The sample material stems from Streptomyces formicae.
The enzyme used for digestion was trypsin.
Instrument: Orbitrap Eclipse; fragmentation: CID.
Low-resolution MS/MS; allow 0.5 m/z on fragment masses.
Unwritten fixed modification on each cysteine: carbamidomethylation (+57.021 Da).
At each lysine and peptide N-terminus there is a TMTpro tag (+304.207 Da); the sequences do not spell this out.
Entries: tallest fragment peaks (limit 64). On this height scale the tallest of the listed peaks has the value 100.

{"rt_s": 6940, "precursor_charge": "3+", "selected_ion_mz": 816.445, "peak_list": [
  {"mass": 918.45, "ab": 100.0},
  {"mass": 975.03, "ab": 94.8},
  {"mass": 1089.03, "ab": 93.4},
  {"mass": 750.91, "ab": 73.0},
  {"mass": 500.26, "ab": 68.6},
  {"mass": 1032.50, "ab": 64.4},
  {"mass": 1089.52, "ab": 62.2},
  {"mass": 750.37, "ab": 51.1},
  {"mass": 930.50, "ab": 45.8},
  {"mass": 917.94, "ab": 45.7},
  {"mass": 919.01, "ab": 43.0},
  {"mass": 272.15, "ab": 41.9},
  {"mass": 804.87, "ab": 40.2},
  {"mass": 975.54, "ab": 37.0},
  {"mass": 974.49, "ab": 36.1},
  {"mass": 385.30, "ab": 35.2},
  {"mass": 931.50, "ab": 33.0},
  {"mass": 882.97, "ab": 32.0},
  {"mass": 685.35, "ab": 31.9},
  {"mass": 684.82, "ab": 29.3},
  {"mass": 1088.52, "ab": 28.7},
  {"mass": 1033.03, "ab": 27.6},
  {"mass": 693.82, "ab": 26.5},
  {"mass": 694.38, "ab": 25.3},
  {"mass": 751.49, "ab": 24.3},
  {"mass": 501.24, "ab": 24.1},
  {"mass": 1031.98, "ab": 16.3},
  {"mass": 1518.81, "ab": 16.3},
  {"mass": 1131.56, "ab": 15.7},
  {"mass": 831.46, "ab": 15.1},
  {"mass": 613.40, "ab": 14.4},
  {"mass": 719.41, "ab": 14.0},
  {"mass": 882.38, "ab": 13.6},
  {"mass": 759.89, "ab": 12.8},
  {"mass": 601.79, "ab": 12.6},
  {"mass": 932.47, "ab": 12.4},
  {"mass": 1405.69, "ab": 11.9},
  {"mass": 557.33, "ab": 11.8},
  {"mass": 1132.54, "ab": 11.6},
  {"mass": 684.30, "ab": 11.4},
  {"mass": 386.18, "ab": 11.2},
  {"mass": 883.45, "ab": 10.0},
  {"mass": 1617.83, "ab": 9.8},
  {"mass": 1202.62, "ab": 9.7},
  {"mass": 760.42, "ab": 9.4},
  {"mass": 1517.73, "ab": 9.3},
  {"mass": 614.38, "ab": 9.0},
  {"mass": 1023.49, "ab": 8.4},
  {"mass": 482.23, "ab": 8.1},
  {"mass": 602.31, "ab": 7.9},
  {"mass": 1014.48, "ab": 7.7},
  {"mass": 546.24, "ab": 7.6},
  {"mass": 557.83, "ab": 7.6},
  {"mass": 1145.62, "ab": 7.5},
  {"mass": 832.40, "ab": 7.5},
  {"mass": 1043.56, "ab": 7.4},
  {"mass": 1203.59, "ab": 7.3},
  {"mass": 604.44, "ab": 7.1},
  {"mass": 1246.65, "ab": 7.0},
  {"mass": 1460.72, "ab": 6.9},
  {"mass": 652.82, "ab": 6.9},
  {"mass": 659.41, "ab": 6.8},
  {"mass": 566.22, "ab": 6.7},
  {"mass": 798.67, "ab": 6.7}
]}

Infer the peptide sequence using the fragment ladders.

Precursor: m/z 816.445; charge: 3+; neutral mass: 2446.313 Da.

y series from the C-terminal end, starting value H2O + H+ (19.018):
y2 272.15: +253.13 = a gap that fits P + R (order open)
y3 385.30: +113.15 = L/I
y4 500.26: +114.96 = D
y5 613.40: +113.14 = L/I
y6 684.30: +70.90 = A
y7 831.46: +147.16 = a mass that would fit F, or M(+15.99)
y8 930.50: +99.04 = V
y9 1043.56: +113.06 = L/I
Mass difference, last y ion to MH+: 1403.76 = an open gap

b ladder, read from the N-terminal end, beginning with a proton (1.007):
b2 604.44: +603.43 = a gap that fits L/I + W, after taking off the terminal +304.21 (order open)
b3 719.41: +114.97 = D
b(n) 1032.50: +313.09 = an open gap
b(n) 1131.56: +99.06 = V
b(n) 1202.62: +71.06 = A
b(n) 1517.73: +315.11 = a gap that fits E + W (order open)

Given the precursor mass, the b ion at 1202.62 and the y ion at 1043.56 break bonds that are 202.15 apart: a gap that fits A + M, or D + S, or T + T (order open)

What the steps support is (603.43 Da)D(313.09 Da)VA(202.15 Da)LV(147.16 Da)ALDL(253.13 Da); they leave the rest open. Mass does not tell L from I, so L stands for either.

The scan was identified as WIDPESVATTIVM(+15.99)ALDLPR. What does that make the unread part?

(+304.21)-WI accounts for the 603.43 gap (calc. 603.371).
PES accounts for the 313.09 gap (calc. 313.127).
TT accounts for the 202.15 gap (calc. 202.095).
M(+15.99) accounts for the 147.16 gap (calc. 147.035).
PR accounts for the 253.13 gap (calc. 253.154).
Peptide mass: 2446.310 Da (calculated).

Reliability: 99%
Marked peaks:
918.45 → b14^2+
1089.03 → b17^2+
500.26 → y4
1032.50 → b6
750.37 → b11-18^2+
930.50 → y8
272.15 → y2
974.49 → b15^2+
385.30 → y3
931.50 → y8 iso1
693.82 → b10-18^2+
501.24 → y4 iso1
1031.98 → b16^2+
1131.56 → b7
831.46 → y7
613.40 → y5
719.41 → b3
882.38 → b13^2+
759.89 → b11^2+
601.79 → b8^2+
1132.54 → b7 iso1
684.30 → y6
386.18 → y3 iso1
1202.62 → b8
1517.73 → b11
1023.49 → b16-18^2+ or b16-17^2+
482.23 → y4-18
1014.48 → b6-18
832.40 → y7 iso1
1043.56 → y9
1203.59 → b8 iso1
604.44 → b2
652.82 → b9^2+
566.22 → b7^2+